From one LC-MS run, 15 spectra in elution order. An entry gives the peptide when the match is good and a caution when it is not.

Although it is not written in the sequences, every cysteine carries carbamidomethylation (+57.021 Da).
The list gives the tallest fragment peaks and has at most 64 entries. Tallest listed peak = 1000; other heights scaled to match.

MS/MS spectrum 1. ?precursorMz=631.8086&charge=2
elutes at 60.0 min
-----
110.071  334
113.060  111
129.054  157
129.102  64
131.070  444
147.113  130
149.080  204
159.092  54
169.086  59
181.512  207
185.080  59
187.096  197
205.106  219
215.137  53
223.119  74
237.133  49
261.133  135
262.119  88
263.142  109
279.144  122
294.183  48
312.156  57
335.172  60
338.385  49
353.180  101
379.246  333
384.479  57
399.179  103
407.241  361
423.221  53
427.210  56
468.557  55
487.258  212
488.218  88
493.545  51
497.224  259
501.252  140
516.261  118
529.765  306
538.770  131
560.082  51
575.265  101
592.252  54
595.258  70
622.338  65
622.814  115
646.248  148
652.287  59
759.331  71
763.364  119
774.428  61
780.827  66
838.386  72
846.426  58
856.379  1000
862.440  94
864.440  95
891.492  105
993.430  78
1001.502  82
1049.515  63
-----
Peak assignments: y2+ +GW = 262.119, y3+ +H = 399.179, y5+ +SC = 646.248, y6+ +L = 759.331, y7+ +P = 856.379, y8+ +H = 993.430, y8++ = 497.224, y10++ +GV = 575.265, b4+ = 407.241, b8+ = 864.440, b9+ +H = 1001.502, b9++ = 501.252, b10++ +G = 529.765, y8-H2O++ = 488.218, b8-H2O+ = 846.426, a4+ = 379.246, internal-VH = 237.133, internal-PLSCHG = 652.287, imm(H) = 110.071, imm(W) = 159.092
Plausible peptides:
1. LGVHPLSCHGW	0.99

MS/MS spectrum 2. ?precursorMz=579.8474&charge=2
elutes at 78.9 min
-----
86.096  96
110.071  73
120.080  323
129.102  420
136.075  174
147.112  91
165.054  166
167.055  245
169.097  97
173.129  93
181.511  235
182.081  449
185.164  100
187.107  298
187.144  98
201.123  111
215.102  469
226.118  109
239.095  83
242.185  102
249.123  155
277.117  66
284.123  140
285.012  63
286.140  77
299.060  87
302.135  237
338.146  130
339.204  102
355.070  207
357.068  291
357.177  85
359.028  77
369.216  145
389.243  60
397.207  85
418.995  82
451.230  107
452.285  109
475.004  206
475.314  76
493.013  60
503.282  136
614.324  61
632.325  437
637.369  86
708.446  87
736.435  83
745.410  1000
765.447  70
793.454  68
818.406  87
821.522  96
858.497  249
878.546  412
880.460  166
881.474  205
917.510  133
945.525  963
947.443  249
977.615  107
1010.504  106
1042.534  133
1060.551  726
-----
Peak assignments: y1+ +Y = 182.081, y8+ = 917.510, b2+ +LK = 242.185, b7+ = 821.522, b8+ +G = 878.546, b9+ +V = 977.615, imm(L/I) = 86.096, imm(Y) = 136.075
Plausible peptides:
1. LKPQLLQGVY	0.55

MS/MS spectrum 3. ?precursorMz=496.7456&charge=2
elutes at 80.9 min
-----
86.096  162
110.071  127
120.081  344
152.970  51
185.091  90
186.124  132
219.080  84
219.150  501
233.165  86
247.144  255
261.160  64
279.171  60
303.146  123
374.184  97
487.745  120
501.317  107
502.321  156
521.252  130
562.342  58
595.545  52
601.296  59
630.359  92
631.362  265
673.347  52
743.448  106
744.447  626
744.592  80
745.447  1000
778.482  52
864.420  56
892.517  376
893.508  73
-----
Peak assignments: y2+ +HF = 303.146, y3+ +A = 374.184, y4+ +F = 521.252, y7+ +TEL = 864.420, b5-H2O+ = 601.296, parent-H2O++ = 487.745, imm(L/I) = 86.096, imm(H) = 110.071, imm(F) = 120.081
Plausible peptides:
1. QTELFAHF	0.80

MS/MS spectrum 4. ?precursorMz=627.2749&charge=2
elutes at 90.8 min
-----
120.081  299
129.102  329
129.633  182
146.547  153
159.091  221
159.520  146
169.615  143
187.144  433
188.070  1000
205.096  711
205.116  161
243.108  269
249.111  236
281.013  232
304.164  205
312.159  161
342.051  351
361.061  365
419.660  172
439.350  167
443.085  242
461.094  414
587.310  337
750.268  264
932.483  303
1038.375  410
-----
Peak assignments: y1+ +W = 205.096, y2+ +V = 304.164, b2+ +NQ = 243.108, b6+ = 750.268, imm(W) = 159.091
Plausible peptides:
1. NQYDNDVTVW	0.90

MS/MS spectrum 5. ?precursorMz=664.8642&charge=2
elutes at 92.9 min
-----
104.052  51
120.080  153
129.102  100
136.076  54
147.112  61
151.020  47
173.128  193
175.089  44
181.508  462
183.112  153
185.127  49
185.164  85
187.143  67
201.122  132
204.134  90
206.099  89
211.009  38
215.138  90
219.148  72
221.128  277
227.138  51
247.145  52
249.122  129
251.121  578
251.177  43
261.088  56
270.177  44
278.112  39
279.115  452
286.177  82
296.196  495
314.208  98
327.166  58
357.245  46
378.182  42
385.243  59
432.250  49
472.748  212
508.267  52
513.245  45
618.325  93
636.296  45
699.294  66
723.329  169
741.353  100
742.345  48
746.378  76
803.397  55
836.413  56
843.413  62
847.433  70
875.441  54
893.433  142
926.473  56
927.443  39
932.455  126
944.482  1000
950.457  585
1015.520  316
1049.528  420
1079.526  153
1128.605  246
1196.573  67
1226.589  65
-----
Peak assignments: y1+ +K = 147.112, y2+ +G = 204.134, y4+ +LD = 432.250, y5+ +W = 618.325, y6+ +Q = 746.378, y7+ +T = 847.433, y8+ +P = 944.482, y8++ = 472.748, y9+ +A = 1015.520, y9++ = 508.267, y10+ +L = 1128.605, b2+ +VT = 201.122, b3+ +L = 314.208, b4+ +A = 385.243, y1-H2O+ = 129.102, y8-H2O+ = 926.473, y8-NH3+ = 927.443, b2-H2O+ = 183.112, b3-H2O+ = 296.196, a2+ = 173.128, internal-TLA = 286.177, internal-PTQ = 327.166, internal-PTQW = 513.245, internal-PTQWLD = 741.353
Plausible peptides:
1. VTLAPTQWLDGK	0.99

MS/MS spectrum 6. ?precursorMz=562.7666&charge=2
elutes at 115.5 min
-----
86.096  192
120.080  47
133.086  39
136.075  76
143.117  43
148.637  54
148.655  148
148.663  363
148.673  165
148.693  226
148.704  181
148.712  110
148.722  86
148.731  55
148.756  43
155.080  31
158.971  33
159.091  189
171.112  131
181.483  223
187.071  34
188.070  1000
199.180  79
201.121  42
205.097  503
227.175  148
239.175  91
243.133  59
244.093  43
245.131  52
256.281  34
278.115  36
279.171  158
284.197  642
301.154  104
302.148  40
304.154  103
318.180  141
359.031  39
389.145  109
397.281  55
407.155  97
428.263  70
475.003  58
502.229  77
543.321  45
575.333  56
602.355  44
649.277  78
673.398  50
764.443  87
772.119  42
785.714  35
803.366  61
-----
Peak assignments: y1+ +W = 205.097, b2+ +EN = 244.093, b3+ +Y = 407.155, b5+ +LE = 649.277, b3-H2O+ = 389.145, b4-H2O+ = 502.229, b7-H2O+ = 803.366, imm(L/I) = 86.096, imm(Y) = 136.075, imm(W) = 159.091
Plausible peptides:
1. ENYLEATVW	0.95

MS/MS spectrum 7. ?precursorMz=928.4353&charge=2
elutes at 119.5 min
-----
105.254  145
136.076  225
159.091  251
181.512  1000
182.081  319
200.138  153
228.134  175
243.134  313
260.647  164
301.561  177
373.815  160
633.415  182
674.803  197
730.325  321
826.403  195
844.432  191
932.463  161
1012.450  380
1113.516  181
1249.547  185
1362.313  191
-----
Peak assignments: y1+ +Y = 182.081, y9+ = 1012.450, y10+ +T = 1113.516, b2+ +LE = 243.134, b7+ = 844.432, b7-H2O+ = 826.403, imm(Y) = 136.076
Plausible peptides:
1. LEICNLTPDTLTSDTY	0.90

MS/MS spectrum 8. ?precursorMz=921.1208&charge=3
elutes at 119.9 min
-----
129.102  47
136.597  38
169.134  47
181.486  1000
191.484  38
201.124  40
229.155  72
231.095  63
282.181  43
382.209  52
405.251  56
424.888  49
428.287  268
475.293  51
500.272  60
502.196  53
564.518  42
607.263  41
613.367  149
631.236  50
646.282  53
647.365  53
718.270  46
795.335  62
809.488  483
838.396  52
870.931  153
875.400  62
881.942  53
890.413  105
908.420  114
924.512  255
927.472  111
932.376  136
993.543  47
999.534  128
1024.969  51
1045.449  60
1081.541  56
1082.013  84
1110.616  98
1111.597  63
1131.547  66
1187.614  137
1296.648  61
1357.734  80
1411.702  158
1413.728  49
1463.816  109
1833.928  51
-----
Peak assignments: y4+ = 428.287, y6+ +GQ = 613.367, y8+ +PV = 809.488, y8++ = 405.251, y9+ +D = 924.512, y11+ +SV = 1110.616, y14+ +N[+0.9840]GE = 1411.702, y17++ +PTM = 870.931, y18++ +L = 927.472, b2+ +TE = 231.095, b7+ = 795.335, b8+ +I = 908.420, y1-H2O+ = 129.102, b6-H2O+ = 646.282, b8-H2O+ = 890.413, internal-PAL = 282.181, internal-PVGQ = 382.209, internal-PTMN[+0.9840]G = 502.196, internal-PTMN[+0.9840]GE = 631.236
Plausible peptides:
1. TEFTQGMILPTMN[+0.9840]GESVDPVGQPALK	0.85

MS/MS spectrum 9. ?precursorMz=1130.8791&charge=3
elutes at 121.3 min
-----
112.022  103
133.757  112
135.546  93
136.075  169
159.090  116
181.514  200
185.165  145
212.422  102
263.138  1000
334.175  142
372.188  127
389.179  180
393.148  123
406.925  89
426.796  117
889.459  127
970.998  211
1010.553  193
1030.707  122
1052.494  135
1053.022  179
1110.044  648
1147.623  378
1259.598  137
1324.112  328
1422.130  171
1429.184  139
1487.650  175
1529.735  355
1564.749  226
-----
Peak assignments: y2+ +PF = 263.138, y3+ +A = 334.175, b9+ = 1010.553, b10+ +H = 1147.623, b15++ = 889.459, b16++ +Y = 970.998, b18++ +YD = 1110.044, b21++ +PSD = 1259.598, b22++ +E = 1324.112, b24++ +PI = 1429.184, b27++ +AEA = 1564.749, imm(Y) = 136.075
Plausible peptides:
1. RIEVEQALAHPYLEQYYDPSDEPIAEAPF	0.90

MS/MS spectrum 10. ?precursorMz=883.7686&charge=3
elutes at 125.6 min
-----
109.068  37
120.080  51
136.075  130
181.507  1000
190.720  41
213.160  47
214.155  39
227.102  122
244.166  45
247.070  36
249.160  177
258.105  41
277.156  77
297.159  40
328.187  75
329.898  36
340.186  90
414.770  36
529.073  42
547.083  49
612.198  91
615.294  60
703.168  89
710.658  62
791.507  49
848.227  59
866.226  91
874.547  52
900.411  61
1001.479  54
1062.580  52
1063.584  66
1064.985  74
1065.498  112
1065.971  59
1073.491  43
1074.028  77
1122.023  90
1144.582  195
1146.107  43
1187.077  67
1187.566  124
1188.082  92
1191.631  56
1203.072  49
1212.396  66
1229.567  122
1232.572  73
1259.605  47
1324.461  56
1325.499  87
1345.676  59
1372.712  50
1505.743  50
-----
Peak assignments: y10+ = 1144.582, y11+ +D = 1259.605, y12+ +L = 1372.712, y19++ = 1074.028, y21++ +PE = 1187.077, b2+ +YL = 277.156, b13+ = 1505.743, b19++ = 1073.491, b21++ +MQ = 1203.072, y19-NH3++ = 1065.498, b19-NH3++ = 1064.985, a2+ = 249.160, internal-LPE = 340.186, imm(F) = 120.080, imm(Y) = 136.075
Plausible peptides:
1. YLPELMAEKDSLDPSFTHAMQLL	0.90

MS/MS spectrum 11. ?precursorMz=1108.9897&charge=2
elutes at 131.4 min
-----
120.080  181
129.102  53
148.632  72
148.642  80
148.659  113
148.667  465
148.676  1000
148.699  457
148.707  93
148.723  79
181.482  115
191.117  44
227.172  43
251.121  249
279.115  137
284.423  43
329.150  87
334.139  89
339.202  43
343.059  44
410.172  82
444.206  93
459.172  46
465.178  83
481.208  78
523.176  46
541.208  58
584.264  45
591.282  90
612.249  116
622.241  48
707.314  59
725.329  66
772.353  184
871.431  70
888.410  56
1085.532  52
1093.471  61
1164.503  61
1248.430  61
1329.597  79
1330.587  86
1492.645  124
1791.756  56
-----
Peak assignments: y2+ +FY = 329.150, y6+ = 772.353, y7+ +V = 871.431, y9+ +DV = 1085.532, y11+ +DE = 1329.597, y12+ +Y = 1492.645, b2+ +MF = 279.115, b4+ +FD = 541.208, b5+ +A = 612.249, b6+ +L = 725.329, b7+ +Y = 888.410, b6-H2O+ = 707.314, a2+ = 251.121, internal-FDA = 334.139, internal-FFD = 410.172, internal-KEDA = 444.206, internal-DEDV = 459.172, internal-FFDA = 481.208, imm(F) = 120.080
Plausible peptides:
1. MFFDALYDEDVVKEDAFY	0.99

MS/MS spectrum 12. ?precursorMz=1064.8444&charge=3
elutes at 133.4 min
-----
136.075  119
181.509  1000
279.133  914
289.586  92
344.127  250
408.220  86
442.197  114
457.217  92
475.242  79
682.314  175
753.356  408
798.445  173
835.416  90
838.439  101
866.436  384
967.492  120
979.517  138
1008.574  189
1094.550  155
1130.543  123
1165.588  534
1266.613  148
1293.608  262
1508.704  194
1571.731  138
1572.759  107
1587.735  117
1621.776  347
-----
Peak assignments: y2+ +PY = 279.133, y3+ +Y = 442.197, y13+ = 1571.731, b7+ = 682.314, b8+ +A = 753.356, b9+ +I = 866.436, b10+ +I = 979.517, b11+ +D = 1094.550, b12+ +A = 1165.588, b15+ +PMD = 1508.704, b16+ +I = 1621.776, a9+ = 838.439, internal-PMD = 344.127, imm(Y) = 136.075
Plausible peptides:
1. HLDSSAAAIIDAPMDIPGLNLSQQEYYPY	0.90

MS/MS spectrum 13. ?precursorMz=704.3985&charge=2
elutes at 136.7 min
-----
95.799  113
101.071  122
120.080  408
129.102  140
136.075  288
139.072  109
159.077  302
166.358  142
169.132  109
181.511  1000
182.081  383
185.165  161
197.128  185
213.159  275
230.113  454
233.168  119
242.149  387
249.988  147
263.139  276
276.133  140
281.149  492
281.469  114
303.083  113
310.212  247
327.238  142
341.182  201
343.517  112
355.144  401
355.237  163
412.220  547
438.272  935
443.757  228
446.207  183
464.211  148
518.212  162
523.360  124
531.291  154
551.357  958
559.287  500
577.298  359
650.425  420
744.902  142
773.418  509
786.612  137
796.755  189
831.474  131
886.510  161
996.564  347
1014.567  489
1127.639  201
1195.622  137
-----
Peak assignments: y1+ +Y = 182.081, y2+ +V = 281.149, b2+ +TG = 159.077, b3+ +A = 230.113, b5+ +FS = 464.211, b6+ +I = 577.298, b8+ +PV = 773.418, b9+ +I = 886.510, b10+ +Q = 1014.567, b11+ +I = 1127.639, y2-H2O+ = 263.139, b5-H2O+ = 446.207, b6-H2O+ = 559.287, internal-GAF = 276.133, internal-IPV = 310.212, internal-IQI = 355.237, internal-PVIQ = 438.272, internal-PVIQI = 551.357, internal-PVIQIV = 650.425, imm(Q) = 101.071, imm(F) = 120.080, imm(Y) = 136.075
Plausible peptides:
1. TGAFSIPVIQIVY	0.99

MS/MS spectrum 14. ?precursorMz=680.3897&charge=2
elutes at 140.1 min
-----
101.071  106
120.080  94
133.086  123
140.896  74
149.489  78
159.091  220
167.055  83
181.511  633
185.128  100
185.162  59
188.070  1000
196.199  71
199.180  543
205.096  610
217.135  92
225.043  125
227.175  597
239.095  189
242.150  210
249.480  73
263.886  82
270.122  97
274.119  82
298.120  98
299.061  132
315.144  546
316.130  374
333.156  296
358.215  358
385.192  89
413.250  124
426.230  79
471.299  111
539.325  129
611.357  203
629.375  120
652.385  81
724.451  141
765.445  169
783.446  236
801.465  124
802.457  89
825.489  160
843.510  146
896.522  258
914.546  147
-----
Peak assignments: y1+ +W = 205.096, y2+ +Q = 333.156, b2+ +II = 227.175, b3+ +M = 358.215, b4+ +I = 471.299, b6+ +GT = 629.375, b8+ +LT = 843.510, b9+ +A = 914.546, y2-H2O+ = 315.144, y2-NH3+ = 316.130, b6-H2O+ = 611.357, b7-H2O+ = 724.451, b8-H2O+ = 825.489, b9-H2O+ = 896.522, a2+ = 199.180, internal-AL = 185.128, internal-LQ = 242.150, imm(Q) = 101.071, imm(W) = 159.091
Plausible peptides:
1. IIMIGTLTALQW	0.99

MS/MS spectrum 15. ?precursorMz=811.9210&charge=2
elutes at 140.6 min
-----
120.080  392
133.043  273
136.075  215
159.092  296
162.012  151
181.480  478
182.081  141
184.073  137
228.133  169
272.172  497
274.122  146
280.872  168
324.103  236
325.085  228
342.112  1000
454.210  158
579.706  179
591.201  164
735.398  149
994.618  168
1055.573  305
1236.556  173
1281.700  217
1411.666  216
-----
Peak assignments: y1+ +Y = 182.081, y2+ +C = 342.112, b10+ = 1055.573, y2-H2O+ = 324.103, imm(C(cam)) = 133.043, imm(Y) = 136.075
Plausible peptides:
1. ILEDLDSLGVLICY	0.60

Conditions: Material from Homo sapiens was analysed. Recorded for this sample: strain: HEK293T; material: cells; genotype: overexpression of FLAG-tagged LARS; extract: anti-FLAG affinity purification, in-gel digest of LARS band. The sample was digested using trypsin. The spectra were recorded on Orbitrap Eclipse.